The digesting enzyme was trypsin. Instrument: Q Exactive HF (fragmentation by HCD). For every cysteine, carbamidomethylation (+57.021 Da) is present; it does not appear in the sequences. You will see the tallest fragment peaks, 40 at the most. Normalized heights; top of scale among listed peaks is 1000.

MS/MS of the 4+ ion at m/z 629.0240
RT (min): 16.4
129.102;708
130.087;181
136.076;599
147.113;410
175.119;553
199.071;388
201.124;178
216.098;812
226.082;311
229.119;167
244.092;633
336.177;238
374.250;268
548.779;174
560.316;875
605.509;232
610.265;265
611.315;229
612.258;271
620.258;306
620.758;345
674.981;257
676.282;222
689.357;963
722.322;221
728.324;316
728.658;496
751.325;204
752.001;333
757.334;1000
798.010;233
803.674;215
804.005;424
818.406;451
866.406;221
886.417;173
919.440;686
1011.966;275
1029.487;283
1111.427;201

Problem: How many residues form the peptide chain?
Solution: The peptide has 21 residues.

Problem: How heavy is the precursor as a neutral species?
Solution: The neutral mass is 2512.067 Da, from (m/z − 1.00728) × 4.

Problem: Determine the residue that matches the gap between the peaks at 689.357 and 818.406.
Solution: The gap amounts to 129.049; the matching residue is glutamate (E) at residue mass 129.043.

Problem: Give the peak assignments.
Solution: {"y1 +R": 175.12, "y3 +AK": 374.25, "y5 +GE": 560.32, "y6 +E": 689.36, "y7 +E": 818.41, "y8 +T": 919.44, "y14(2+)": 886.42, "y17(2+) +GGH": 1011.97, "y17(3+)": 674.98, "y18(3+) +C": 728.32, "y19(3+) +S": 757.33, "b2 +NE": 244.09, "y6-18(2+)": 336.18, "y9-18": 1029.49, "b2-18": 226.08, "a2": 216.10, "immonium Y": 136.08, "y18(3+) 13C": 728.66}

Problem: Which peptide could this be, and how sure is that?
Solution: NESCGGHFREEYQTEEGEAKR (very strong, 99%)

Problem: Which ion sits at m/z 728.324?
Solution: What appears at m/z 728.324 is y18(3+), namely the last 18 residues (CGGHFREEYQTEEGEAKR), charge 3+.

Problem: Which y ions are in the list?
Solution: y1, y3, y5, y6, y7, y8, y14, y17, y18 and y19.

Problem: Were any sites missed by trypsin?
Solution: Cleavage was missed after R9 and K20, for a total of 2.

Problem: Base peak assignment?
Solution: The ion y19(3+) accounts for m/z 757.334: the last 19 residues (SCGGHFREEYQTEEGEAKR), charge 3+.